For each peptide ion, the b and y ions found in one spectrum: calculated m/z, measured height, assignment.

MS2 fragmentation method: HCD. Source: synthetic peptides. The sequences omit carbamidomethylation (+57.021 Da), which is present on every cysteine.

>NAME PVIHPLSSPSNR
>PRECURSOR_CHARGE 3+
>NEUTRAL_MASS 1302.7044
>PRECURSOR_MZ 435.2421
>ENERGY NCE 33
m/z (Th)  Rel. Int. ion
-----------------------------
175.1190  33        y(1)
197.1284  27        b(2)
224.1394  5         b(4)++
237.1270  16        y(4)++
272.6657  8         b(5)++
289.1619  3         y(2)
310.2125  11        b(3)
372.7238  1         b(7)++
376.1939  17        y(3)
429.2274  4         y(8)++
447.2714  42        b(4)
473.2467  46        y(4)
497.7569  5         y(9)++
544.3242  4         b(5)
560.2787  25        y(5)
647.3107  100       y(6)
760.3948  27        y(7)
857.4476  70        y(8)
994.5065  2         y(9)

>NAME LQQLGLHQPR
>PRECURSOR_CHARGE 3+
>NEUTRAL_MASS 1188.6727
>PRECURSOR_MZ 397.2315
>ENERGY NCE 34
m/z (Th)  Rel. Int. ion
-----------------------------
175.1190  72        y(1)
242.1499  18        b(2)
269.1483  55        y(4)++
272.1717  72        y(2)
325.6903  5         y(5)++
354.2010  17        y(6)++
370.2085  3         b(3)
400.2303  56        y(3)
410.7430  9         y(7)++
537.2892  84        y(4)
650.3733  17        y(5)
707.3947  100       y(6)
820.4788  42        y(7)
948.5374  5         y(8)

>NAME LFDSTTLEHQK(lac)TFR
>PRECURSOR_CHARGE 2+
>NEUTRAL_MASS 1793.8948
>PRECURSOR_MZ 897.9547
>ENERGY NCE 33
m/z (Th)  Rel. Int. ion
-----------------------------
175.1190  28        y(1)
261.1598  24        b(2)
322.1874  9         y(2)
376.1867  27        b(3)
423.2350  25        y(3)
463.2187  7         b(4)
509.2592  4         y(7)++
564.2664  2         b(5)
565.8013  6         y(8)++
616.3251  13        y(9)++
623.3511  28        y(4)
665.3141  3         b(6)
666.8489  6         y(10)++
710.3650  30        y(11)++
751.4097  50        y(5)
767.8784  20        y(12)++
841.4127  16        y(13)++
888.4686  100       y(6)
1017.5112 91        y(7)
1044.4996 5         b(9)
1130.5953 55        y(8)
1172.5582 4         b(10)
1231.6429 62        y(9)
1332.6907 26        y(10)
1372.6743 3         b(11)
1419.7227 24        y(11)
1473.7220 3         b(12)
1534.7496 38        y(12)
1681.8180 5         y(13)

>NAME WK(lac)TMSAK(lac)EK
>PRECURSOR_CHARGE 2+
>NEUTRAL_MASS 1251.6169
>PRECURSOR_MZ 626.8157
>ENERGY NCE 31
m/z (Th)  Rel. Int. ion
-----------------------------
147.1128  9         y(1)
276.1554  8         y(2)
310.1490  1         b(4)++
383.1942  1         y(6)++
387.2027  29        b(2)
476.2715  15        y(3)
488.2504  12        b(3)
533.7761  4         y(8)++
547.3086  10        y(4)
619.2908  3         b(4)
634.3406  28        y(5)
706.3229  1         b(5)
765.3811  21        y(6)
777.3600  1         b(6)
866.4288  100       y(7)
1066.5449 18        y(8)

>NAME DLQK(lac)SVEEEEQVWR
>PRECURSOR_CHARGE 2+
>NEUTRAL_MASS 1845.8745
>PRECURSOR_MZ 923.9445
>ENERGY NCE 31
m/z (Th)  Rel. Int. ion
-----------------------------
175.1190  100       y(1)
229.1183  64        b(2)
357.1768  70        b(3)
361.1983  36        y(2)
460.2667  26        y(3)
557.2930  65        b(4)
588.3253  33        y(4)
644.3250  13        b(5)
694.3148  5         b(11)++
717.3679  25        y(5)
743.3934  6         b(6)
745.8597  8         y(11)++
809.8890  8         y(12)++
975.4531  49        y(7)
1001.4786 2         b(8)
1104.4956 75        y(8)
1203.5641 53        y(9)
1290.5961 88        y(10)
1490.7122 34        y(11)

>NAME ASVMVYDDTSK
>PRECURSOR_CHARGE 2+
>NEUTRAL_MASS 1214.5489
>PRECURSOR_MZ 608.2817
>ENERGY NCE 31
m/z (Th)  Rel. Int. ion
-----------------------------
147.1128  68        y(1)
159.0764  33        b(2)
234.1448  21        y(2)
258.1448  100       b(3)
335.1925  19        y(3)
389.1853  11        b(4)
414.1927  9         y(7)++
450.2195  21        y(4)
565.2464  26        y(5)
728.3098  45        y(6)
766.3440  7         b(7)
827.3781  88        y(7)
881.3710  1         b(8)
958.4186  32        y(8)

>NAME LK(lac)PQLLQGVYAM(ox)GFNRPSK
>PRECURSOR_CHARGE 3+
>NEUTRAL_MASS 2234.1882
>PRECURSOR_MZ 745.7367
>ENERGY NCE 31
m/z (Th)  Rel. Int. ion
-----------------------------
147.1128  15        y(1)
234.1448  11        y(2)
314.2074  78        b(2)
331.1976  13        y(3)
475.7871  6         b(8)++
487.2987  3         y(4)
525.3213  2         b(9)++
539.3188  3         b(4)
593.7873  2         y(10)++
601.3416  13        y(5)
671.8323  9         y(12)++
744.4000  2         b(13)++
765.4869  8         b(6)
792.4036  4         y(14)++
805.4315  42        y(7)
848.9456  30        y(15)++
912.9749  15        y(16)++
950.5670  1         b(8)
953.0062  1         b(16)++
961.5013  100       y(17)++
1023.5040 15        y(9)
1186.5674 12        y(10)
1285.6357 1         y(11)
1342.6572 15        y(12)
1470.7158 11        y(13)
1583.7999 1         y(14)
1696.8839 3         y(15)